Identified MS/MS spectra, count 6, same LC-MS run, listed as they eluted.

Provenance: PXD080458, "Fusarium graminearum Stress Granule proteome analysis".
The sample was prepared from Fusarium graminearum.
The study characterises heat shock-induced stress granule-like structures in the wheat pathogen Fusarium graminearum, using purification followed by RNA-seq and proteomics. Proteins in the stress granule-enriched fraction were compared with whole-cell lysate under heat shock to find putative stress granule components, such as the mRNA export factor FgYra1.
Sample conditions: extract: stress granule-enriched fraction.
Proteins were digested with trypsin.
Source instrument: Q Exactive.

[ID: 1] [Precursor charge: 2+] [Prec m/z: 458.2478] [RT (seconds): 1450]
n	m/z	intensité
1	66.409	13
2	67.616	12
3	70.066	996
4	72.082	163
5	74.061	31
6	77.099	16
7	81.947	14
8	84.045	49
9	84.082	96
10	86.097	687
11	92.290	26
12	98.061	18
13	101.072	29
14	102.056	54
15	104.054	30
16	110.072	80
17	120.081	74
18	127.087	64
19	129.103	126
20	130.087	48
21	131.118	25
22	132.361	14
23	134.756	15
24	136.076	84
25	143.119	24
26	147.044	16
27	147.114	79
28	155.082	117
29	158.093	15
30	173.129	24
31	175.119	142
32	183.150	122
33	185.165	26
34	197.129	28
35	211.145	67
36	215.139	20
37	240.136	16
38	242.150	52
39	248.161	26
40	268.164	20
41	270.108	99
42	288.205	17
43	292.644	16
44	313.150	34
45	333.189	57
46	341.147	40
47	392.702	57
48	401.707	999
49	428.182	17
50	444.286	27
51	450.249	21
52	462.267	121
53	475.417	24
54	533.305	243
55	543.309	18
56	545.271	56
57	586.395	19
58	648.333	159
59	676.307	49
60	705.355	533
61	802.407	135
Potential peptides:
#1 LPGDASSLR 0.99
Bonds covered: 7 of 8; Observed mass: 914.481 Da
Peak annotations:
m/z 70.066: imm(P)
m/z 86.097: imm(L/I)
m/z 127.087: int(PG-28)
m/z 155.082: int(PG)
m/z 158.093: y1-17
m/z 175.119: y1
m/z 183.150: a2
m/z 211.145: b2
m/z 268.164: b3
m/z 270.108: int(PGD)
m/z 288.205: y2
m/z 341.147: int(PGDA)
m/z 392.702: y8-18^2+
m/z 401.707: y8^2+
m/z 428.182: int(PGDAS)
m/z 462.267: y4
m/z 533.305: y5
m/z 648.333: y6
m/z 705.355: y7
m/z 802.407: y8

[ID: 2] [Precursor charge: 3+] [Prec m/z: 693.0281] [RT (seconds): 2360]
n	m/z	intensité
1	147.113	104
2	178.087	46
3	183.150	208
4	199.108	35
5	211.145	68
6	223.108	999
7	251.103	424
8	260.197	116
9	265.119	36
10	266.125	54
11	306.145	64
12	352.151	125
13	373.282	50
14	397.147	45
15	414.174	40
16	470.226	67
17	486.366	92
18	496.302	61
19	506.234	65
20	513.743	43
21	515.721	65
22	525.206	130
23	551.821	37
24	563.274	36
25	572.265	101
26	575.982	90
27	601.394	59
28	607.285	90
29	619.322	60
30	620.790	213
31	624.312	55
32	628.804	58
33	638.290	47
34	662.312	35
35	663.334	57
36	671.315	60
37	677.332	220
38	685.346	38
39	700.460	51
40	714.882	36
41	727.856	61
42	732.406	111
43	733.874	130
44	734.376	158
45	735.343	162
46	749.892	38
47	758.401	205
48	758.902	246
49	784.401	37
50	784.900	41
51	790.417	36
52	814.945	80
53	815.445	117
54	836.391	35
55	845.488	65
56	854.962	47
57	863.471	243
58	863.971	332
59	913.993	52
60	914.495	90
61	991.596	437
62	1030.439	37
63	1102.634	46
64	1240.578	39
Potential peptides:
#1 SYTPISGDHQPGHVDLLIK 0.99
Bonds covered: 13 of 18; From protein: NADH-cytochrome b5 reductase (FUG_LOCUS245042, A0A2H3FXS3); Protein's organism: Gibberella zeae; Observed mass: 2076.062 Da
Peak annotations:
m/z 147.113: y1
m/z 183.150: int(PI-28)
m/z 199.108: int(TP)
m/z 211.145: int(PI)
m/z 223.108: a2
m/z 251.103: b2
m/z 260.197: y2
m/z 265.119: int(YT)
m/z 266.125: int(HQ)
m/z 352.151: b3
m/z 373.282: y3
m/z 397.147: int(SGDH)
m/z 470.226: int(PISGD)
m/z 486.366: y4
m/z 496.302: y9^2+
m/z 506.234: int(PGHVD)
m/z 551.821: y10-17^2+
m/z 575.982: y16^3+
m/z 601.394: y5
m/z 607.285: int(PISGDH)
m/z 619.322: int(PGHVDL)
m/z 620.790: b12^2+
m/z 700.460: y6
m/z 714.882: y13^2+
m/z 749.892: y14-17^2+
m/z 758.401: y14^2+
m/z 758.902: y14^2+ isotope
m/z 814.945: y15^2+
m/z 815.445: y15^2+ isotope
m/z 854.962: y16-17^2+
m/z 863.471: y16^2+
m/z 863.971: y16^2+ isotope
m/z 913.993: y17^2+
m/z 914.495: y17^2+ isotope
m/z 991.596: y9
m/z 1102.634: y10-17

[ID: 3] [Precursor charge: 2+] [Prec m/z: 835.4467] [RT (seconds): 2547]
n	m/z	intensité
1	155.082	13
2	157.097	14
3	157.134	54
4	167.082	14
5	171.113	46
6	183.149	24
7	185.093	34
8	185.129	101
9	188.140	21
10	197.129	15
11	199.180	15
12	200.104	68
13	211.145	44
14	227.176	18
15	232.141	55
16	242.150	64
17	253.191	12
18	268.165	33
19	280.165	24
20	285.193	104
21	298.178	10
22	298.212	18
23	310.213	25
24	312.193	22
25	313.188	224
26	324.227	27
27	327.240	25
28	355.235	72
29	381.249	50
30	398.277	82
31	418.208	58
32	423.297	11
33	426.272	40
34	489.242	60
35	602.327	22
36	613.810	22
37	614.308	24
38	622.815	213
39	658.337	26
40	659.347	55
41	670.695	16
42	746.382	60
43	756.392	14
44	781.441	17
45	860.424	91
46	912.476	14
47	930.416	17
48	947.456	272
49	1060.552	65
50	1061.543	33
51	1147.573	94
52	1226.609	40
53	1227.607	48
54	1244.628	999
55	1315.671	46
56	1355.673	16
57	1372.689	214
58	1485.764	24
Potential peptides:
#1 ALIGAPSISNSGLAGEGR 0.99
Bonds covered: 14 of 17; Observed mass: 1668.879 Da
Peak annotations:
m/z 157.097: int(PS-28)
m/z 157.134: a2
m/z 167.082: int(PS-18)
m/z 171.113: int(IG)
m/z 185.093: int(PS)
m/z 185.129: b2
m/z 199.180: int(LI-28)
m/z 227.176: int(LI)
m/z 232.141: y2
m/z 242.150: int(IGA)
m/z 280.165: int(PSI-18)
m/z 298.178: int(PSI)
m/z 298.212: b3
m/z 327.240: a4
m/z 355.235: b4
m/z 398.277: a5
m/z 418.208: y4
m/z 426.272: b5
m/z 489.242: y5
m/z 602.327: y6
m/z 613.810: y13-18^2+
m/z 614.308: y13-17^2+
m/z 622.815: y13^2+
m/z 658.337: y14^2+
m/z 659.347: y7
m/z 746.382: y8
m/z 860.424: y9
m/z 947.456: y10
m/z 1060.552: y11
m/z 1147.573: y12
m/z 1226.609: y13-18
m/z 1227.607: y13-17
m/z 1244.628: y13
m/z 1315.671: y14
m/z 1372.689: y15
m/z 1485.764: y16

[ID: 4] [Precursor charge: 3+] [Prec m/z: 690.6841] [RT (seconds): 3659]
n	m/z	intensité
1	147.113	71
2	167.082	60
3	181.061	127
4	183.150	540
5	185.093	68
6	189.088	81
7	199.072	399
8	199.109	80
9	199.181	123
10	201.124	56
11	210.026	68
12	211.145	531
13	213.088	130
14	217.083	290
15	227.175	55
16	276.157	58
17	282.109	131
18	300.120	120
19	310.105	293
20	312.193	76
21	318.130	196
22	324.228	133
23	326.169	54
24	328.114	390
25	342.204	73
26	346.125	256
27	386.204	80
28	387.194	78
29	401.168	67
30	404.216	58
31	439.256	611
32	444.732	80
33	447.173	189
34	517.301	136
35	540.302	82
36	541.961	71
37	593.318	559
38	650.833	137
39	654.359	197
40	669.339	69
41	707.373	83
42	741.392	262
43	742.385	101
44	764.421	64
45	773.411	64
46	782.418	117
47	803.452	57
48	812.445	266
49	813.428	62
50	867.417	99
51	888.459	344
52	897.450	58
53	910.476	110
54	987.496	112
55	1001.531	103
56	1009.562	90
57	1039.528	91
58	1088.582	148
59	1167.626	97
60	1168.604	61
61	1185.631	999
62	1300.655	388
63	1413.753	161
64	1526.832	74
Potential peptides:
#1 (+42.01)-SSETPLLDPSLFSHLQEK 0.99
Bonds covered: 15 of 17; From protein: Translin (FUG_LOCUS34944, A0A2H3FFC1); Protein's organism: Gibberella zeae; Observed mass: 2069.030 Da
Peak annotations:
m/z 147.113: y1
m/z 167.082: int(PS-18)
m/z 183.150: int(PL-28)
m/z 185.093: int(PS)
m/z 189.088: a2
m/z 199.072: b2-18
m/z 199.109: int(TP)
m/z 199.181: int(LL-28)
m/z 201.124: int(SL)
m/z 211.145: int(PL)
m/z 213.088: int(DP)
m/z 217.083: b2
m/z 227.175: int(LL)
m/z 276.157: y2
m/z 282.109: int(DPS-18)
m/z 300.120: int(DPS)
m/z 312.193: int(TPL)
m/z 318.130: a3
m/z 324.228: int(PLL)
m/z 328.114: b3-18
m/z 342.204: int(LLD)
m/z 346.125: b3
m/z 386.204: y3-18
m/z 387.194: y3-17
m/z 404.216: y3
m/z 439.256: int(PLLD)
m/z 444.732: y7^2+
m/z 447.173: b4
m/z 517.301: y4
m/z 593.318: y10^2+
m/z 650.833: y11^2+
m/z 654.359: y5
m/z 669.339: int(PSLFSH)
m/z 707.373: y12^2+
m/z 741.392: y6
m/z 812.445: y14^2+
m/z 867.417: b8-18
m/z 888.459: y7
m/z 1088.582: y9
m/z 1167.626: y10-18
m/z 1168.604: y10-17
m/z 1185.631: y10
m/z 1300.655: y11
m/z 1413.753: y12
m/z 1526.832: y13

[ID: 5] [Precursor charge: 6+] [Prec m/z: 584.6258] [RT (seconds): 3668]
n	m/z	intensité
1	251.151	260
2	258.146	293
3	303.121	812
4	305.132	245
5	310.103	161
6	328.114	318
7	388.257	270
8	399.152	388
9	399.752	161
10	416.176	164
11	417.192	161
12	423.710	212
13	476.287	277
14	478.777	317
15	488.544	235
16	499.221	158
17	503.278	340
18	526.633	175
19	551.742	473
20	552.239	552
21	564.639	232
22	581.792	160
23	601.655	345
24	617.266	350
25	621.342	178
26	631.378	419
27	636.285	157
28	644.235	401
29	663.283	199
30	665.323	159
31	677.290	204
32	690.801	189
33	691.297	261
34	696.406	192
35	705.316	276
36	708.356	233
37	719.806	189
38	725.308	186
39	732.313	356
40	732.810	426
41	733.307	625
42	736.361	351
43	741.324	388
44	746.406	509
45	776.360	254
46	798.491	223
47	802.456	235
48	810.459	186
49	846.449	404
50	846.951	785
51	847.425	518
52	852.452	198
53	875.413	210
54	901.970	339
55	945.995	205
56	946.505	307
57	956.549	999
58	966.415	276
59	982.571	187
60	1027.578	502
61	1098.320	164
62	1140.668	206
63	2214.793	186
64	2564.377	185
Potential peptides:
#1 QSEAMDIAHHMFTLAQDGELHLAPLDKDIQK 0.90
Bonds covered: 10 of 30; Observed mass: 3501.711 Da
Peak annotations:
m/z 251.151: int(LH)
m/z 258.146: y2-17
m/z 328.114: b3-17
m/z 388.257: y3
m/z 399.152: b4-17
m/z 416.176: b4
m/z 478.777: y8^2+
m/z 503.278: y4
m/z 551.742: b10-18^2+
m/z 552.239: b10-17^2+
m/z 564.639: y15^3+
m/z 581.792: precursor-17^6+
m/z 617.266: b11-18^2+
m/z 631.378: y5
m/z 644.235: b6-18
m/z 690.801: b12-18^2+
m/z 691.297: b12-17^2+
m/z 741.324: b13-18^2+
m/z 746.406: y6
m/z 846.449: y15^2+
m/z 846.951: y15^2+ isotope
m/z 901.970: y16-17^2+
m/z 945.995: y17^2+
m/z 946.505: y17^2+ isotope
m/z 956.549: y8
m/z 966.415: b9-17
m/z 1027.578: y9
m/z 1140.668: y10

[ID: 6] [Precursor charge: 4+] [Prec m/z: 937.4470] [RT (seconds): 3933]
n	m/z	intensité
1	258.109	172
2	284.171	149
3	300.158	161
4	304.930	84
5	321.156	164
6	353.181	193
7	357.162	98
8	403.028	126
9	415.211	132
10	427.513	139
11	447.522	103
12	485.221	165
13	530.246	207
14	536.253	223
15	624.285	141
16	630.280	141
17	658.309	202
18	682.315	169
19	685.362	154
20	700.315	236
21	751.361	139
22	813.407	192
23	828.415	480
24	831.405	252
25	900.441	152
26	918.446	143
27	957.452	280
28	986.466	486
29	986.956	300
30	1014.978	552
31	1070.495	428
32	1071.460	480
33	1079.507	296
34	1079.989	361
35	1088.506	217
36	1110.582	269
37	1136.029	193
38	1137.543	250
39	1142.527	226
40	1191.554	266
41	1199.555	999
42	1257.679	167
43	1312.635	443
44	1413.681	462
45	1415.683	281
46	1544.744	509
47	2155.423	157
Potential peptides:
#1 LADTESTLSSTIEQLEGPMAQMTIGGQEGQEVMHK 0.99
Bonds covered: 17 of 34; From protein: Small ribosomal subunit protein mS38 (FUG_LOCUS541889, A0A2H3H9P0); Protein's organism: Gibberella zeae; Observed mass: 3745.759 Da
Peak annotations:
m/z 258.109: int(EQ)
m/z 284.171: y2
m/z 300.158: b3
m/z 357.162: int(GPMA)
m/z 415.211: y3
m/z 530.246: b5
m/z 700.315: b7-18
m/z 813.407: b8-18
m/z 828.415: y7
m/z 831.405: b8
m/z 900.441: b9-18
m/z 918.446: b9
m/z 957.452: y8
m/z 986.466: y18^2+
m/z 1014.978: y19^2+
m/z 1070.495: y20-18^2+
m/z 1079.507: y20^2+
m/z 1088.506: b11-18
m/z 1136.029: y21^2+
m/z 1142.527: y10
m/z 1191.554: y22-17^2+
m/z 1199.555: y11
m/z 1312.635: y12
m/z 1413.681: y13
m/z 1544.744: y14